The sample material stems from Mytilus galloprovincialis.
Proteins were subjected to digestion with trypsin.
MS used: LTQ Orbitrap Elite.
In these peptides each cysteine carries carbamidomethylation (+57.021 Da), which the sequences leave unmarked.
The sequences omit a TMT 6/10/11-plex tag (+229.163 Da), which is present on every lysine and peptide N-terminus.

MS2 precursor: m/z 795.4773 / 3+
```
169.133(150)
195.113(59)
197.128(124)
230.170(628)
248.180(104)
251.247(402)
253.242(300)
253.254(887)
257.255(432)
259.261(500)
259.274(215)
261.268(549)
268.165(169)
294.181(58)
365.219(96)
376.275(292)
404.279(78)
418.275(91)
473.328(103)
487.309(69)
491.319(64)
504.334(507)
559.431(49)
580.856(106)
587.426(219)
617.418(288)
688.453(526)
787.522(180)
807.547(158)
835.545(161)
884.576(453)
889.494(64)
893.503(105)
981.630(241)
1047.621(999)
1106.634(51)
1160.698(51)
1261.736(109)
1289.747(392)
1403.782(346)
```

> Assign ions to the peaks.
376.275 = y1 +K, 504.334 = y2 +Q, 617.418 = y3 +I, 688.453 = y4 +A, 787.522 = y5 +V, 884.576 = y6 +P, 981.630 = y7 +P, 491.319 = y7²⁺, 587.426 = b1 +K, 835.545 = b3 +TF, 418.275 = b3²⁺, 1047.621 = b5 +PD, 1160.698 = b6 +L, 580.856 = b6²⁺, 1289.747 = b7 +E, 1403.782 = b8 +N, 487.309 = y2-NH3, 559.431 = a1, 807.547 = a3, 169.133 = internal PV-CO, 195.113 = internal PP, 197.128 = internal PV, 268.165 = internal PVA, 294.181 = internal PPV, 365.219 = internal PPVA, 230.170 = intact tag

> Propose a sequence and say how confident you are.
KTFPDLENPPVAIQK
Match probability: 99%

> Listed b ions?
b1, b3, b5, b6, b7 and b8.

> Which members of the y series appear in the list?
y1, y2, y3, y4, y5, y6 and y7.

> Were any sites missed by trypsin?
Yes, 1: after K1.

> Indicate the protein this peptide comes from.
arginine--tRNA ligase (MGAL_10B089618, A0A8B6FFP7), residues 93 to 107.